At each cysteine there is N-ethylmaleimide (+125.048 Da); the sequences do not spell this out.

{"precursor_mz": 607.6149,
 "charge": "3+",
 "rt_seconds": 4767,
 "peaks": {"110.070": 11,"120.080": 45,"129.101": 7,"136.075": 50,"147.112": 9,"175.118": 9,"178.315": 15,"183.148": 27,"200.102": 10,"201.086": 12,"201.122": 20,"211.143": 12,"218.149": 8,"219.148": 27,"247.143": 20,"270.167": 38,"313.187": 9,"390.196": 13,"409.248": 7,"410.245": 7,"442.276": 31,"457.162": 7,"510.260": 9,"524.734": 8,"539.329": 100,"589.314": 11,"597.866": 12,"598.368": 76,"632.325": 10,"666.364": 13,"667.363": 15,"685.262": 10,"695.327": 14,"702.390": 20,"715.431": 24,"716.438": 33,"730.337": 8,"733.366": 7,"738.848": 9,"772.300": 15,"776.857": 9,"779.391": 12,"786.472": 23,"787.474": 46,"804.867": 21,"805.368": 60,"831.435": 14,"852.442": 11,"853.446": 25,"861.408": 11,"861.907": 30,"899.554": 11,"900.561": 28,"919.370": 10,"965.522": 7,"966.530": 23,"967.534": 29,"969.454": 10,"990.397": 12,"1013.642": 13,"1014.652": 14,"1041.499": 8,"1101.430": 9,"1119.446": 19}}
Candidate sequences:
  PMCVESFAEYPPLGR (99%)
Chemical formula: C82H121N19O24S2; Calculated mass: 1819.8273 Da; Precursor error: -2.4 ppm; Share of listed intensity explained: 31%; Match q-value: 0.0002; Precursor neutral mass: 1819.823 Da
Peak assignments: 120.080 is imm F, 136.075 is imm Y, 175.118 is y1, 270.167 is y5²⁺, 442.276 is y4, 457.162 is b3, 539.329 is y5, 685.262 is b5, 702.390 is y6, 772.300 is b6, 831.435 is y7, 919.370 is b7, 990.397 is b8, 1101.430 is b9-H2O, 1119.446 is b9

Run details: The study's record names Yarrowia lipolytica and Rhodotorula toruloides. Recorded for this sample: strain: IFO0880; material: cells; method: label-free data-dependent acquisition, Orbitrap Fusion Lumos. The peptides come from proteins digested with trypsin. Fragmentation mode: HCD.